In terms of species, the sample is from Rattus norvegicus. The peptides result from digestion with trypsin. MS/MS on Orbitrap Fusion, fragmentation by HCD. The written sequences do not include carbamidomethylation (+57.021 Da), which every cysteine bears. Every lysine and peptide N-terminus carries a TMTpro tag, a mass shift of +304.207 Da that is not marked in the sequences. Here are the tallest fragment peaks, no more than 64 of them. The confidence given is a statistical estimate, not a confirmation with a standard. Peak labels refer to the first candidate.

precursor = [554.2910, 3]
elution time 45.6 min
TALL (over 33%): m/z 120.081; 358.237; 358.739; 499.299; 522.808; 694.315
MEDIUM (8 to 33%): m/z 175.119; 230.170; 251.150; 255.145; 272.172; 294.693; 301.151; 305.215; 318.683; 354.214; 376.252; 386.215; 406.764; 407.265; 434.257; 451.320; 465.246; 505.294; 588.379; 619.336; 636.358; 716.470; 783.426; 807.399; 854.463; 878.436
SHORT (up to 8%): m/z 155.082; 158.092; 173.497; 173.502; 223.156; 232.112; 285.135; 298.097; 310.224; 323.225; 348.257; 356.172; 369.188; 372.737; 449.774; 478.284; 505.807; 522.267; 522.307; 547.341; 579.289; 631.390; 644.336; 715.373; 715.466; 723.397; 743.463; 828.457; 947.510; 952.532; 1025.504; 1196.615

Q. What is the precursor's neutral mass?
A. The expression (m/z − 1.00728) × 3 evaluates to 1659.851 Da.

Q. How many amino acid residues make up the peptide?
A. 12 residues in total.

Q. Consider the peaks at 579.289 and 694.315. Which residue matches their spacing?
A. A residue mass of 115.027, that of aspartate (D), matches the observed gap of 115.026.

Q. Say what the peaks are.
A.
175.12,y1 +R
272.17,y2 +P
386.22,y3 +N
499.30,y4 +L
636.36,y5 +H
318.68,y5²⁺
783.43,y6 +F
854.46,y7 +A
1196.62,y11
465.25,b1 +C
522.27,b2 +G
579.29,b3 +G
694.32,b4 +D
807.40,b5 +I
878.44,b6 +A
1025.50,b7 +F
158.09,y1-NH3
255.15,y2-NH3
369.19,y3-NH3
619.34,y5-NH3
223.16,int HL-CO
251.15,int HL
285.14,int FH
356.17,int AFH
120.08,immonium F
305.22,tag ion

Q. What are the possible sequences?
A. CGGDIAFHLNPR (prob. 0.99)

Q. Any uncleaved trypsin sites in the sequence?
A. None present.

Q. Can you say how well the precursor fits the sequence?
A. With a calculated m/z of 554.2898, the error comes to +2.1 ppm.

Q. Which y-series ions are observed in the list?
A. y1, y2, y3, y4, y5, y6, y7 and y11.

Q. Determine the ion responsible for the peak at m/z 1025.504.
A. m/z 1025.504 = b7; the first 7 residues (CGGDIAF), charge 1+.